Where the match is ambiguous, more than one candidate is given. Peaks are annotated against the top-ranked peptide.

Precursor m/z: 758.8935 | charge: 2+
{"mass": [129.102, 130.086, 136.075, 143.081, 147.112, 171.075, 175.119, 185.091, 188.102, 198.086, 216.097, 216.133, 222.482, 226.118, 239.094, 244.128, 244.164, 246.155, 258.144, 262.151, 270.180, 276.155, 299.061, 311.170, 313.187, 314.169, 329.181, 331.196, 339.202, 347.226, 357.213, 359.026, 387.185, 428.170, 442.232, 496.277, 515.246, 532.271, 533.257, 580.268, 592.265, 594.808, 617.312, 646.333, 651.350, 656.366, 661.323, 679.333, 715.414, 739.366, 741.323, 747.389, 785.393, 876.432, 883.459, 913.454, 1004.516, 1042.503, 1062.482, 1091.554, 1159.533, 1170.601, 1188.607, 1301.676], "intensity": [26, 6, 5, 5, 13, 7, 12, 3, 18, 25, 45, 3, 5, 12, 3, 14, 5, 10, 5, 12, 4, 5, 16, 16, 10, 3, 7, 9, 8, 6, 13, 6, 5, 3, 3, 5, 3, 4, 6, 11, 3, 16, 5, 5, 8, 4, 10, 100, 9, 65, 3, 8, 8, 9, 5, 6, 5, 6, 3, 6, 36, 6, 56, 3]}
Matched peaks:
y1 +K 147.112
y2 +E 276.155
y4 +EQ 533.257
y5 +I 646.333
y6 +T 747.389
y7 +E 876.432
y8 +K 1004.516
y9 +S 1091.554
y10 +P 1188.607
y10 2+ 594.808
y11 2+ +L 651.350
b2 +NT 216.097
b3 +L 329.181
y1-H2O 129.102
y1-NH3 130.086
y2-H2O 258.144
y3-NH3 387.185
y4-H2O 515.246
y10-H2O 1170.601
b2-H2O 198.086
b3-H2O 311.170
a2 188.102
internal PSK 313.187
internal PSKE 442.232
Assignment: NTLPSKETIEQEK - 99%
Modifications: none
Elemental formula: C64H109N17O25
Theoretical neutral mass: 1515.7781 Da
Error: -3.7 ppm
Matched intensity: 41%
Bond coverage: 10 of 12
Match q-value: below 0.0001
Organism: Mus musculus
Measured neutral mass: 1515.772 Da
Order not shown by the fragments: N1-T2, E10-Q11

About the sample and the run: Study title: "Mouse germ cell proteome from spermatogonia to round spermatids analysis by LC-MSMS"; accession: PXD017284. The biological source of the sample is Mus musculus. Experimental condition: material: male germ cells; time: round spermatids; fraction: fraction 1. Cleaved with trypsin. Instrument: Q Exactive HF; fragmentation: HCD.